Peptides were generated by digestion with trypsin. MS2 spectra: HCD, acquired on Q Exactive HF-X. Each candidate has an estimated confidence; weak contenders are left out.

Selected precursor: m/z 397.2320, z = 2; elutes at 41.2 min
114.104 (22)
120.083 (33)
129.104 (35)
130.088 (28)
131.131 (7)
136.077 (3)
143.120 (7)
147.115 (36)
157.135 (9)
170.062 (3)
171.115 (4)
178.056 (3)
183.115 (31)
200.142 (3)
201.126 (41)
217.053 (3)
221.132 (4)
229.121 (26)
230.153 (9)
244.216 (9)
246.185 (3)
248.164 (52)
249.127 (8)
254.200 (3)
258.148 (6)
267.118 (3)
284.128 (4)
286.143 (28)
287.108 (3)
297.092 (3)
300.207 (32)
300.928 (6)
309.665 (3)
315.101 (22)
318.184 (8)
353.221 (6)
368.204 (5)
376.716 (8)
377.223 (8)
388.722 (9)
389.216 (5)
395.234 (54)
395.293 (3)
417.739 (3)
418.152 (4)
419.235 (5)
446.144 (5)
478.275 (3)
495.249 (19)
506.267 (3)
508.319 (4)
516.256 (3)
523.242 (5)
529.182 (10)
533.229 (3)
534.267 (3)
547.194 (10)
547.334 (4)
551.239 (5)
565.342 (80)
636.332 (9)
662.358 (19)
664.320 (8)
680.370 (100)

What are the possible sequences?
LDGIFTK (very high)

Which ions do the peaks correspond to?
{"imm F": 120.083, "y1-H2O": 129.104, "y1-NH3": 130.088, "internal-GI-CO": 143.120, "y1": 147.115, "internal-GI": 171.115, "a2": 201.126, "internal-FT-CO": 221.132, "b2": 229.121, "y2-H2O": 230.153, "y2": 248.164, "internal-FT": 249.127, "a3": 258.148, "b3": 286.143, "internal-GIF": 318.184, "y3-H2O": 377.223, "parent-NH3++": 388.722, "y3": 395.234, "internal-GIFT": 419.235, "y4": 508.319, "y5-H2O": 547.334, "y5": 565.342, "y6-H2O": 662.358, "y6": 680.370}

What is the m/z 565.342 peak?
Peak at m/z 565.342, assigned y5: the last 5 residues (GIFTK), charge 1+.

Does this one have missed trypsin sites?
Zero missed sites.